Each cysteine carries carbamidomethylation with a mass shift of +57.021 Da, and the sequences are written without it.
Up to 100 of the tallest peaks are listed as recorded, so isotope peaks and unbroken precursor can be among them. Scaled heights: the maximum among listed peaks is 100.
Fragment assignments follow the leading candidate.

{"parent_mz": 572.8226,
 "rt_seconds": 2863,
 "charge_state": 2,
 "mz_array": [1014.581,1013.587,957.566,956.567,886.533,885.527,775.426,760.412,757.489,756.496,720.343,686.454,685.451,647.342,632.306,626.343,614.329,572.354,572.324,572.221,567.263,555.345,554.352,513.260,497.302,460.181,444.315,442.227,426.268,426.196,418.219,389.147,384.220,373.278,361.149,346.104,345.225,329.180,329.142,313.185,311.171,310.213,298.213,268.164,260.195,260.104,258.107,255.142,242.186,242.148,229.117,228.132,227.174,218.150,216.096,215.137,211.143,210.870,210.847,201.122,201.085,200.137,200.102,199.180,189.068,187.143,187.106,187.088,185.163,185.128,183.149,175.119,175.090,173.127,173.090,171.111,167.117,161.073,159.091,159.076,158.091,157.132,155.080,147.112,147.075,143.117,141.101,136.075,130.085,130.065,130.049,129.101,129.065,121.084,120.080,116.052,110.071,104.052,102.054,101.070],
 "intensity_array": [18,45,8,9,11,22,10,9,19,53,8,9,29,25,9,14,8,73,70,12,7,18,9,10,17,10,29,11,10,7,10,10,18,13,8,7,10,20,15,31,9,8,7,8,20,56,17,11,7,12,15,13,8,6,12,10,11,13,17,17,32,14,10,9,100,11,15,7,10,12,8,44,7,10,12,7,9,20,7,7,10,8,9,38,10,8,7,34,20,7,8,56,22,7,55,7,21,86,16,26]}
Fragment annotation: 147.112 = y1 +K | 260.195 = y2 +L | 373.278 = y3 +L | 444.315 = y4 +A | 685.451 = y6 +IQ | 756.496 = y7 +A | 885.527 = y8 +E | 956.567 = y9 +A | 1013.587 = y10 +G | 189.068 = b2 +MG | 260.104 = b3 +A | 389.147 = b4 +E | 460.181 = b5 +A | 129.101 = y1-H2O | 130.085 = y1-NH3 | 242.186 = y2-H2O | 555.345 = y5-NH3 | 161.073 = a2 | 361.149 = a4 | 258.107 = int(GAE) | 298.213 = int(ALL) | 313.185 = int(AIQ) | 329.142 = int(GAEA) | 384.220 = int(AIQA) | 426.268 = int(IQAL) | 442.227 = int(EAIQ) | 101.070 = imm(Q) | 102.054 = imm(E) | 104.052 = imm(M) | 686.454 = y6 isotope | 886.533 = y8 isotope | 957.566 = y9 isotope
Leading candidate: MGAEAIQALLK - 99%
PTMs: none
Monoisotopic mass: 1143.6322 Da
Bond coverage: 9 of 10
Neutral mass: 1143.631 Da

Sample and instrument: Proteolysis: trypsin. The mass spectrometer was Q Exactive HF-X.